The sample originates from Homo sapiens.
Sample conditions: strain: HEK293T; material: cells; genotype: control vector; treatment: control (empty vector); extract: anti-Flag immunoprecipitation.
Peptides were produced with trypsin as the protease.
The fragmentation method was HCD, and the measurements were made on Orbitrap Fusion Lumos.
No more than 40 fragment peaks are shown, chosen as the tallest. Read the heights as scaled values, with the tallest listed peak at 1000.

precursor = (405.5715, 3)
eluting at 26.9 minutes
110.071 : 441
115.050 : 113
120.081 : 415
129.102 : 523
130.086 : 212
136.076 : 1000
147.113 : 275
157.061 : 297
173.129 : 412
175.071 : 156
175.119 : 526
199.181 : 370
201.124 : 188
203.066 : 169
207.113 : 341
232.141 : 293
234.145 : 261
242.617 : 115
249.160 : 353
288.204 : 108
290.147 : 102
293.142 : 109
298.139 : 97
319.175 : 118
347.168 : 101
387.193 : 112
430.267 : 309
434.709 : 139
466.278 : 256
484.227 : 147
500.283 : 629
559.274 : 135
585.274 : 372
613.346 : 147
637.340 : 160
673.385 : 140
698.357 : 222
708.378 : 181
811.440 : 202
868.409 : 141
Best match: LIDTVKDPVSK
Estimated confidence: 0.90
Modified residues: none
Chemical formula: C54H95N13O18
Theoretical neutral mass: 1213.6918 Da
Precursor mass error: +0.7 ppm
Bonds covered: 4 of 10
Protein: Casein kinase II subunit alpha' (CSNK2A2, P19784)
Residues: 98-108
Taxon: Homo sapiens
Stretches of unproven order: L1-V5, K6-D7, P8-V9
Ions assigned: y1-H2O 129.102 | a2 199.181 | y4 430.267 | y1 147.113 | y2 234.145 | y1-NH3 130.086 | y6 673.385